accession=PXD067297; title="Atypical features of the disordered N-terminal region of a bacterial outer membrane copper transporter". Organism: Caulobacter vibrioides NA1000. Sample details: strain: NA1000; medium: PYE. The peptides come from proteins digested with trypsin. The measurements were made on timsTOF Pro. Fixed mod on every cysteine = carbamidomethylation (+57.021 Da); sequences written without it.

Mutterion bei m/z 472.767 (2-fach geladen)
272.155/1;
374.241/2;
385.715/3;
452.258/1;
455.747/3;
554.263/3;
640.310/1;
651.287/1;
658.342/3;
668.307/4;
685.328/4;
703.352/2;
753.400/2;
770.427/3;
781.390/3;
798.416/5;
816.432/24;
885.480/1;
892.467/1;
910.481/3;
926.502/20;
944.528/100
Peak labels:
374.241 y3
685.328 b5
798.416 b6
770.427 y6-H2O
385.715 y6-H2O^2
554.263 b4-NH3
668.307 b5-NH3
781.390 b6-NH3
944.528 precursor
Match: RREENLK [0.90]
Mods: none | Monoisotopic mass: 943.5199 Da | Bonds covered: 3 of 6 | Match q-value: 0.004 | Protein: TonB-dependent receptor (CCNA_00338, A0A0H3C5N1) | Location: 45-51 | Organism: Caulobacter vibrioides | Order not fixed by the main ion series: R1-E4